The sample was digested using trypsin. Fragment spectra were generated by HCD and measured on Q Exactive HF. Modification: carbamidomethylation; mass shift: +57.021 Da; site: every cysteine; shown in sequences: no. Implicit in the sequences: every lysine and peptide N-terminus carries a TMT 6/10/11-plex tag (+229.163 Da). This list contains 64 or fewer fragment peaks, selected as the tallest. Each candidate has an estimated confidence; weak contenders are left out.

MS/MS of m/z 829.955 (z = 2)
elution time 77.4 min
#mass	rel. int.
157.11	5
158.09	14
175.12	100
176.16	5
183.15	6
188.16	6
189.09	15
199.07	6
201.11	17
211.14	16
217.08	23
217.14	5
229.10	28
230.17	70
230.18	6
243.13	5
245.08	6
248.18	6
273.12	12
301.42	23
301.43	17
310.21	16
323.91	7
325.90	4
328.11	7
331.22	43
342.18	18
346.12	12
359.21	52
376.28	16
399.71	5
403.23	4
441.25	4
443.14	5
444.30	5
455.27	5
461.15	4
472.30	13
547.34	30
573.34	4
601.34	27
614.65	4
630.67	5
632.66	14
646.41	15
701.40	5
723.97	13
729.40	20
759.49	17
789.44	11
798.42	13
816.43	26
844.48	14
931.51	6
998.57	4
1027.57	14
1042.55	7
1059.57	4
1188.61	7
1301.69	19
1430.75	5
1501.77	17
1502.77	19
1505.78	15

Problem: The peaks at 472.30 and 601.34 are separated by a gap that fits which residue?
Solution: gap=129.04; residue=glutamate (E); residue mass=129.04

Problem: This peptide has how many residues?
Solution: The peptide has 12 residues.

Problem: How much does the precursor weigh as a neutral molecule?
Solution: With 1.00728 as the proton mass, (m/z − 1.00728) × 2 = 1657.895 Da.

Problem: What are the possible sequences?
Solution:
- EIEQSPLVMLDR (99%)

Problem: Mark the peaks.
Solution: y1-H2O = 157.11 | y1-NH3 = 158.09 | y1 = 175.12 | intact tag = 230.17 | y2-NH3 = 273.12 | internal PLV = 310.21 | a1 = 331.22 | b1 = 359.21 | y3 = 403.23 | internal PLVM = 441.25 | a2 = 444.30 | b2 = 472.30 | a3 = 573.34 | b3 = 601.34 | a4 = 701.40 | b4 = 729.40 | b5-H2O = 798.42 | b5 = 816.43